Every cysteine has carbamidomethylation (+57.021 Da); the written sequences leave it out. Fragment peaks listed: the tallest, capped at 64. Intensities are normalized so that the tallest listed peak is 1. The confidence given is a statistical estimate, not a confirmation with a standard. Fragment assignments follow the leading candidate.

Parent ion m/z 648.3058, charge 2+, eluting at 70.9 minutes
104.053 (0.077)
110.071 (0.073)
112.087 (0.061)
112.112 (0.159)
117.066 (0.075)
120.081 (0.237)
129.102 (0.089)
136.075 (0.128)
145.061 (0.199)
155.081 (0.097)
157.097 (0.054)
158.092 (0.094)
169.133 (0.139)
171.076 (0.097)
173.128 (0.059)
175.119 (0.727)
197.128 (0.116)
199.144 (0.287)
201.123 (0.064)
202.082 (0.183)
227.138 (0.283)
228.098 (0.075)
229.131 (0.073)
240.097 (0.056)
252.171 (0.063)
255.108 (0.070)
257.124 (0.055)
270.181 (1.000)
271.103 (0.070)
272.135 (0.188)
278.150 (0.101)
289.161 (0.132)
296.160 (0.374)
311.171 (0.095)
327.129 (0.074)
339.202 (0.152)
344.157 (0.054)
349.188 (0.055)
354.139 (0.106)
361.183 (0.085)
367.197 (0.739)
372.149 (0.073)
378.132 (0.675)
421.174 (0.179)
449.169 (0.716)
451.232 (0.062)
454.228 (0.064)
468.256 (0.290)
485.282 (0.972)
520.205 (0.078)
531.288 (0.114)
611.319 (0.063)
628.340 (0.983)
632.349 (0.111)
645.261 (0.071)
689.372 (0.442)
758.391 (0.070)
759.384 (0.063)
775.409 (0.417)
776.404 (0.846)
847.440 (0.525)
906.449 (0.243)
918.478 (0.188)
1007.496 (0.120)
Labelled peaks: imm. M at 104.053, imm. R-NH3 at 112.087, a2 at 117.066, imm. F at 120.081, b2 at 145.061, y1-NH3 at 158.092, y1 at 175.119, b3 at 202.082, b4-H2O at 271.103, y2-H2O at 272.135, int(PGIA) at 339.202, y3-NH3 at 344.157, y3 at 361.183, b5-H2O at 372.149, int(PGIAD) at 454.228, y5 at 531.288, y6-NH3 at 611.319, y6 at 628.340, y7 at 775.409, y8 at 906.449, y9 at 1007.496
Peptide call: SGGSTMFPGIADR, 99%
Calculated monoisotopic mass: 1294.5976 Da; Share of listed intensity explained: 30%; Bond coverage: 9 of 12; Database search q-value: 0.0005; Source protein: Actin-7 (ACT7, P53492); Residues: 302-314; Measured neutral mass: 1294.597 Da; Peptide ends: one end was not made by the enzyme

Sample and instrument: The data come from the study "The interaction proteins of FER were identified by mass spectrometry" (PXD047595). The sample was sourced from Arabidopsis thaliana. Bead-bound IP proteins denatured in GdmCl, filter-aided (10 kDa) trypsin digestion, C18 StageTip desalting; nano-LC C18 90 min gradient on Q Exactive Plus, top-20 DDA HCD. Recorded for this sample: genotype: FER-GFP transgenic; treatment: FER-GFP pull-down. The peptides result from digestion with trypsin. Data were collected with HCD fragmentation on Q Exactive Plus.